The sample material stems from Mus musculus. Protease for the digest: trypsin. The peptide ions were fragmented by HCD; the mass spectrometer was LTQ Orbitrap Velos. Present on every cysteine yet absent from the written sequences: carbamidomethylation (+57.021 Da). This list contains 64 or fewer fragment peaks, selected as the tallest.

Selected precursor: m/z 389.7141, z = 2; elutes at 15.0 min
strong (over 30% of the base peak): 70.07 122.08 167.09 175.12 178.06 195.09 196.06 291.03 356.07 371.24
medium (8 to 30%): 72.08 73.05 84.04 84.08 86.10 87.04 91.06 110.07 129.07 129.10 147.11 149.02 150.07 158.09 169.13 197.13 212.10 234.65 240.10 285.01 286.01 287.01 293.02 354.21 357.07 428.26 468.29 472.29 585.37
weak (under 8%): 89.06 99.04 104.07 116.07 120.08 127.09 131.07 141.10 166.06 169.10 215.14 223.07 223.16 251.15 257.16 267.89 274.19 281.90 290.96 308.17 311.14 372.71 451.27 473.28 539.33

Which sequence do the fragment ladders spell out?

Precursor: m/z 389.7141; charge: 2+; neutral mass: 777.414 Da.

y series (read from the C-terminus; start 19.018, water plus a proton):
y1 175.12: +156.10 = R
y2 274.19: +99.07 = V
y3 371.24: +97.05 = P
y4 468.29: +97.05 = P
y5 539.33: +71.04 = A
Last y ion to MH+: 239.09 = an open gap

Here is the b series, read from the N-terminus and starting from a proton (1.007):
b? 240.10: +239.09 = an open gap
b? 311.14: +71.04 = A

From these steps alone: [gap 239.09]APPVR.

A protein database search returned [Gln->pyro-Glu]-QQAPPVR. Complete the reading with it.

Gap 239.09 -> [Gln->pyro-Glu]-QQ (239.091)
Whole peptide: calculated 777.413 Da, measured 777.414.

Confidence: confident, 99%
What each peak is: y1+ at 175.12; y2+ at 274.19; y3+ at 371.24; y4+ at 468.29; y4++ at 234.65; y5+ at 539.33; b2+ at 240.10; b3+ at 311.14; y1-NH3+ at 158.09; y2-NH3+ at 257.16; y3-NH3+ at 354.21; y4-NH3+ at 451.27; a1+ at 84.04; a2+ at 212.10; imm. P at 70.07; imm. V at 72.08